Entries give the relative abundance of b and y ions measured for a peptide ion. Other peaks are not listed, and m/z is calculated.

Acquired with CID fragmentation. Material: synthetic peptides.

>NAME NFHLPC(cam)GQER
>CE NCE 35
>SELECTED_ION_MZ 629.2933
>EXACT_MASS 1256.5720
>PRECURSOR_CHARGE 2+
| m/z | I | Annotation |
| ---: | ---: | ---: |
| 304.1616 | 0.01 | y2 |
| 399.1775 | 0.23 | b3 |
| 430.2082 | 0.01 | y7 2+ |
| 489.2416 | 0.02 | y4 |
| 498.7376 | 0.49 | y8 2+ |
| 512.2616 | 0.29 | b4 |
| 542.2375 | 0.01 | b9 2+ |
| 572.2719 | 0.05 | y9 2+ |
| 609.3143 | 0.01 | b5 |
| 649.2722 | 0.01 | y5 |
| 746.3250 | 1.00 | y6 |
| 769.3450 | 0.01 | b6 |
| 859.4091 | 0.24 | y7 |
| 954.4250 | 0.01 | b8 |
| 996.4680 | 0.07 | y8 |
| 1083.4677 | 0.03 | b9 |

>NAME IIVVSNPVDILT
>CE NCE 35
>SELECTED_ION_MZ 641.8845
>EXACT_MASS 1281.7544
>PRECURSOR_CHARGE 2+
| m/z | I | Annotation |
| ---: | ---: | ---: |
| 227.1754 | 0.27 | b2 |
| 233.1496 | 0.18 | y2 |
| 326.2438 | 0.23 | b3 |
| 425.3122 | 0.27 | b4 |
| 461.2606 | 0.09 | y4 |
| 512.3442 | 0.68 | b5 |
| 560.3290 | 0.14 | y5 |
| 626.3872 | 0.64 | b6 |
| 657.3818 | 0.55 | y6 |
| 771.4247 | 0.18 | y7 |
| 822.5084 | 0.36 | b8 |
| 858.4567 | 0.23 | y8 |
| 937.5353 | 0.36 | b9 |
| 957.5251 | 0.09 | y9 |
| 1050.6194 | 1.00 | b10 |
| 1056.5935 | 0.18 | y10 |
| 1163.7035 | 0.14 | b11 |
| 1169.6776 | 0.55 | y11 |

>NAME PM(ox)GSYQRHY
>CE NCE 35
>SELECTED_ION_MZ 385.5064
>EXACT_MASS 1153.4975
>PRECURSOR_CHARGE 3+
| m/z | I | Annotation |
| ---: | ---: | ---: |
| 182.0812 | 0.24 | y1 |
| 245.0954 | 0.08 | b2 |
| 302.1169 | 0.03 | b3 |
| 319.1401 | 0.05 | y2 |
| 418.6896 | 0.05 | b7 2+ |
| 455.7119 | 0.79 | y7 2+ |
| 475.2412 | 0.11 | y3 |
| 487.2191 | 1.00 | b8 2+ |
| 529.2296 | 0.61 | y8 2+ |
| 603.2997 | 0.05 | y4 |

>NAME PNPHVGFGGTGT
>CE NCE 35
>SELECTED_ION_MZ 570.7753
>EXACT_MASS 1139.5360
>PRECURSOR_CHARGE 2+
| m/z | I | Annotation |
| ---: | ---: | ---: |
| 177.0870 | 0.02 | y2 |
| 212.1030 | 0.29 | b2 |
| 278.1347 | 0.02 | y3 |
| 309.1557 | 0.01 | b3 |
| 335.1561 | 0.03 | y4 |
| 375.1901 | 0.05 | b7 2+ |
| 392.1776 | 0.11 | y5 |
| 403.7008 | 0.04 | b8 2+ |
| 416.7010 | 0.02 | y9 2+ |
| 432.2116 | 0.07 | b9 2+ |
| 446.2146 | 0.44 | b4 |
| 465.2274 | 0.14 | y10 2+ |
| 482.7354 | 0.27 | b10 2+ |
| 511.2462 | 0.38 | b11 2+ |
| 522.2489 | 0.12 | y11 2+ |
| 539.2460 | 0.14 | y6 |
| 545.2831 | 1.00 | b5 |
| 596.2675 | 0.43 | y7 |
| 602.3045 | 0.17 | b6 |
| 695.3359 | 0.42 | y8 |
| 749.3729 | 0.53 | b7 |
| 806.3944 | 0.14 | b8 |
| 832.3948 | 0.03 | y9 |
| 863.4158 | 0.16 | b9 |
| 929.4476 | 0.95 | y10 |
| 964.4636 | 0.12 | b10 |
| 1021.4850 | 0.08 | b11 |
| 1043.4905 | 0.06 | y11 |

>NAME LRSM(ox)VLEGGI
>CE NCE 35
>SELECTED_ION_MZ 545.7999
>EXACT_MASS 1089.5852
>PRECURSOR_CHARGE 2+
| m/z | I | Annotation |
| ---: | ---: | ---: |
| 189.1234 | 0.04 | y2 |
| 246.1448 | 0.07 | y3 |
| 270.1924 | 0.02 | b2 |
| 357.2245 | 0.03 | b3 |
| 375.1874 | 0.09 | y4 |
| 423.2311 | 0.03 | b7 2+ |
| 451.7419 | 0.04 | b8 2+ |
| 480.2526 | 0.26 | b9 2+ |
| 489.2579 | 1.00 | y9 2+ |
| 504.2599 | 0.03 | b4 |
| 587.3399 | 0.02 | y6 |
| 603.3283 | 0.10 | b5 |
| 716.4124 | 0.19 | b6 |
| 821.4073 | 0.03 | y8 |
| 845.4550 | 0.26 | b7 |
| 902.4764 | 0.08 | b8 |
| 959.4979 | 0.10 | b9 |

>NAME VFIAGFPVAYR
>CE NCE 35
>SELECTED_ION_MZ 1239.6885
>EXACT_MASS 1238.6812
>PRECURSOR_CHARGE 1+
| m/z | I | Annotation |
| ---: | ---: | ---: |
| 409.2194 | 0.14 | y3 |
| 431.2653 | 0.32 | b4 |
| 488.2867 | 0.08 | b5 |
| 508.2878 | 0.08 | y4 |
| 605.3406 | 1.00 | y5 |
| 635.3552 | 0.49 | b6 |
| 732.4079 | 0.22 | b7 |
| 752.4090 | 0.40 | y6 |
| 809.4304 | 0.85 | y7 |
| 831.4763 | 0.17 | b8 |
| 880.4676 | 0.85 | y8 |
| 902.5134 | 0.22 | b9 |
| 993.5516 | 0.49 | y9 |
| 1065.5768 | 0.07 | b10 |
| 1140.6200 | 0.17 | y10 |

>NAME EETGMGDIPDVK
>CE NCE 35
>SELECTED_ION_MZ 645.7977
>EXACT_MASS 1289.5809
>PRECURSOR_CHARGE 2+
| m/z | I | Annotation |
| ---: | ---: | ---: |
| 246.1812 | 0.13 | y2 |
| 259.0925 | 0.04 | b2 |
| 360.1401 | 0.02 | b3 |
| 361.2082 | 0.03 | y3 |
| 417.1616 | 0.01 | b4 |
| 437.7206 | 0.02 | y8 2+ |
| 458.2609 | 1.00 | y4 |
| 516.7551 | 0.21 | y10 2+ |
| 548.2021 | 0.09 | b5 |
| 571.3450 | 0.25 | y5 |
| 581.2764 | 0.03 | y11 2+ |
| 605.2236 | 0.02 | b6 |
| 686.3719 | 0.11 | y6 |
| 720.2505 | 0.04 | b7 |
| 743.3934 | 0.76 | y7 |
| 833.3345 | 0.22 | b8 |
| 874.4339 | 0.10 | y8 |
| 931.4553 | 0.13 | y9 |
| 1032.5031 | 0.16 | y10 |
| 1045.4143 | 0.07 | b10 |
| 1144.4827 | 0.03 | b11 |

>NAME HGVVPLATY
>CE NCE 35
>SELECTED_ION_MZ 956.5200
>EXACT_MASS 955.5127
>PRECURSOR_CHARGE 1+
| m/z | I | Annotation |
| ---: | ---: | ---: |
| 294.1561 | 0.15 | b3 |
| 354.1660 | 0.02 | y3 |
| 393.2245 | 0.80 | b4 |
| 490.2773 | 0.03 | b5 |
| 564.3028 | 1.00 | y5 |
| 603.3613 | 0.27 | b6 |
| 663.3712 | 0.32 | y6 |
| 674.3984 | 0.70 | b7 |
| 775.4461 | 0.60 | b8 |
| 819.4611 | 0.03 | y8 |

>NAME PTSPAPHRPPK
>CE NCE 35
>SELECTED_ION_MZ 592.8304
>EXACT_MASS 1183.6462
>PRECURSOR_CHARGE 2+
| m/z | I | Annotation |
| ---: | ---: | ---: |
| 199.1077 | 0.04 | b2 |
| 244.1656 | 0.09 | y2 |
| 286.1397 | 0.07 | b3 |
| 317.6928 | 0.07 | y5 2+ |
| 341.2183 | 0.80 | y3 |
| 366.2192 | 0.39 | y6 2+ |
| 401.7378 | 0.12 | y7 2+ |
| 450.2641 | 0.64 | y8 2+ |
| 454.2296 | 0.18 | b5 |
| 471.2512 | 0.12 | b9 2+ |
| 493.7802 | 0.96 | y9 2+ |
| 497.3195 | 0.71 | y4 |
| 519.7776 | 0.30 | b10 2+ |
| 544.3040 | 0.25 | y10 2+ |
| 551.2824 | 0.07 | b6 |
| 634.3784 | 0.04 | y5 |
| 688.3413 | 0.11 | b7 |
| 731.4311 | 1.00 | y6 |
| 802.4683 | 0.20 | y7 |
| 844.4424 | 0.98 | b8 |
| 899.5210 | 0.71 | y8 |
| 986.5530 | 0.18 | y9 |
| 1087.6007 | 0.02 | y10 |

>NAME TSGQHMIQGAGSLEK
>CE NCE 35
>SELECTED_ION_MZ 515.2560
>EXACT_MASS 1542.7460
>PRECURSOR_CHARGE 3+
| m/z | I | Annotation |
| ---: | ---: | ---: |
| 189.0870 | 0.07 | b2 |
| 276.1554 | 0.01 | y2 |
| 331.1794 | 0.02 | y7 2+ |
| 378.1789 | 0.11 | b7 2+ |
| 389.2395 | 0.02 | y3 |
| 395.2087 | 0.13 | y8 2+ |
| 442.2082 | 0.20 | b8 2+ |
| 451.7507 | 0.04 | y9 2+ |
| 470.7189 | 0.04 | b9 2+ |
| 476.2715 | 0.04 | y4 |
| 506.2375 | 0.14 | b10 2+ |
| 533.2930 | 0.21 | y5 |
| 534.7482 | 0.06 | b11 2+ |
| 578.2642 | 0.01 | b12 2+ |
| 585.8004 | 0.04 | y11 2+ |
| 604.3301 | 0.08 | y6 |
| 642.2664 | 0.05 | b6 |
| 649.8297 | 0.04 | y12 2+ |
| 661.3515 | 0.64 | y7 |
| 678.3405 | 1.00 | y13 2+ |
| 699.3275 | 0.03 | b14 2+ |
| 721.8564 | 0.23 | y14 2+ |
| 755.3505 | 0.14 | b7 |
| 789.4101 | 0.18 | y8 |
| 883.4091 | 0.02 | b8 |
| 902.4942 | 0.02 | y9 |

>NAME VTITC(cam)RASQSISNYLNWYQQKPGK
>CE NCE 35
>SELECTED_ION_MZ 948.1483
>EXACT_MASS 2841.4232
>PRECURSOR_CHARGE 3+
| m/z | I | Annotation |
| ---: | ---: | ---: |
| 301.1870 | 0.43 | y3 |
| 314.2074 | 0.03 | b3 |
| 366.1971 | 0.05 | b6 2+ |
| 424.7349 | 0.02 | y7 2+ |
| 429.2820 | 0.18 | y4 |
| 445.2317 | 0.03 | b8 2+ |
| 509.2609 | 0.06 | b9 2+ |
| 517.7745 | 0.11 | y8 2+ |
| 552.7770 | 0.08 | b10 2+ |
| 557.3406 | 0.17 | y5 |
| 574.7960 | 0.20 | y9 2+ |
| 575.2858 | 0.08 | b5 |
| 609.3190 | 0.09 | b11 2+ |
| 631.3380 | 0.15 | y10 2+ |
| 652.8350 | 0.06 | b12 2+ |
| 685.3992 | 0.26 | y6 |
| 709.8564 | 0.11 | b13 2+ |
| 712.8697 | 0.11 | y11 2+ |
| 731.3868 | 0.12 | b6 |
| 769.8912 | 0.25 | y12 2+ |
| 791.3881 | 0.97 | b14 2+ |
| 802.4240 | 0.29 | b7 |
| 813.4072 | 0.45 | y13 2+ |
| 847.9302 | 0.31 | b15 2+ |
| 848.4625 | 0.83 | y7 |
| 869.9492 | 0.37 | y14 2+ |
| 889.4560 | 0.26 | b8 |
| 904.9516 | 0.35 | b16 2+ |
| 913.4652 | 0.48 | y15 2+ |
| 977.4945 | 0.11 | y16 2+ |
| 997.9913 | 0.23 | b17 2+ |
| 1017.5146 | 0.58 | b9 |
| 1021.0105 | 0.12 | y17 2+ |
| 1034.5417 | 0.52 | y8 |
| 1056.5291 | 0.17 | y18 2+ |
| 1079.5229 | 0.12 | b18 2+ |
| 1104.5466 | 0.38 | b10 |
| 1134.5796 | 0.11 | y19 2+ |
| 1143.5522 | 0.09 | b19 2+ |
| 1148.5847 | 1.00 | y9 |
| 1207.5815 | 0.17 | b20 2+ |
| 1214.5950 | 0.11 | y20 2+ |
| 1217.6307 | 0.74 | b11 |
| 1261.6688 | 0.35 | y10 |
| 1265.1188 | 0.09 | y21 2+ |
| 1271.6290 | 0.17 | b21 2+ |
| 1304.6627 | 0.29 | b12 |
| 1321.6609 | 0.23 | y22 2+ |
| 1348.6661 | 0.09 | b23 2+ |
| 1372.1847 | 0.05 | y23 2+ |
| 1418.7057 | 0.20 | b13 |
| 1424.7321 | 0.12 | y11 |
| 1538.7750 | 0.17 | y12 |
| 1581.7689 | 0.22 | b14 |
| 1625.8070 | 0.15 | y13 |
| 1694.8530 | 0.25 | b15 |
| 1808.8960 | 0.09 | b16 |
| 1994.9752 | 0.05 | b17 |